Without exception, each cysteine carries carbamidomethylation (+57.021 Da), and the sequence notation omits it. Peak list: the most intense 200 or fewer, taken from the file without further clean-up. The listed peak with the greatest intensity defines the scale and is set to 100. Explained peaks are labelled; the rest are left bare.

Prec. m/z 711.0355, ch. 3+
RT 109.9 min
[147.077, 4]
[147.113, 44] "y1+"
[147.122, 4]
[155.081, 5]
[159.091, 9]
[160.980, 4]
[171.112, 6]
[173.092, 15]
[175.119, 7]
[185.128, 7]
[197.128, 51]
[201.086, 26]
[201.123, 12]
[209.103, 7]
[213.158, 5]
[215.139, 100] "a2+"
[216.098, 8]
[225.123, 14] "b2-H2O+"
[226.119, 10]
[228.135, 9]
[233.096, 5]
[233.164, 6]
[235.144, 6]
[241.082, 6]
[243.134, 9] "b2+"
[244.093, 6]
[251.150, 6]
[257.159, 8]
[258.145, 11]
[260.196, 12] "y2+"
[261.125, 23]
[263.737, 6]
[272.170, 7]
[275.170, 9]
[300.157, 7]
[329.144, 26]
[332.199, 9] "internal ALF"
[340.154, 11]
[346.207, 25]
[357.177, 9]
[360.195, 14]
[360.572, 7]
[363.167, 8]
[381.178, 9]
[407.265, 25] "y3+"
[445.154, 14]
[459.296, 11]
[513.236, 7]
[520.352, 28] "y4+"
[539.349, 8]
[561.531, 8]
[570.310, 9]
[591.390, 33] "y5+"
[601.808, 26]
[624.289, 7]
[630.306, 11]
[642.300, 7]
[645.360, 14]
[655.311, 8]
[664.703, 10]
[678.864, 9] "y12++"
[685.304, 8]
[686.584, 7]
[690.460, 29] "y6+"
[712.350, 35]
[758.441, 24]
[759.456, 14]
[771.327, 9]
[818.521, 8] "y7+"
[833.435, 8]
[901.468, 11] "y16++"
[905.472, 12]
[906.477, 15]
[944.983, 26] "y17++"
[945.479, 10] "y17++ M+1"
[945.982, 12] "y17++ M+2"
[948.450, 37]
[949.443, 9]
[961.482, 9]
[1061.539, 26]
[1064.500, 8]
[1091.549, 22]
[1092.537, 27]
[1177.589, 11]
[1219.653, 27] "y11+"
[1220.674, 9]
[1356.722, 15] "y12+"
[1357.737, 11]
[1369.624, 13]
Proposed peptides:
- ELSSMNLHGENTQVALFIK (0.99)
PTMs: none
Theoretical neutral mass: 2130.0779 Da
Mass error: +3.2 ppm
Matched intensity: 33%
Bond coverage: 11 of 18
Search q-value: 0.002
Protein match: Sulfatase N-terminal domain-containing protein (B9G79_15945, A0A1Z3NBV3)
Protein positions: 247-265
Neutral mass: 2130.085 Da
Stretches of unproven order: E1-L2, S4-L7, G9-T12

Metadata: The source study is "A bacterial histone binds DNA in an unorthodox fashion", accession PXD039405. Sample conditions: organism: Bdellovibrio bacteriovorus; material: cells; extract: whole cell extract; method: Q Exactive, HCD, 120 min gradient. Proteolytic enzyme: trypsin. The fragmentation method was HCD.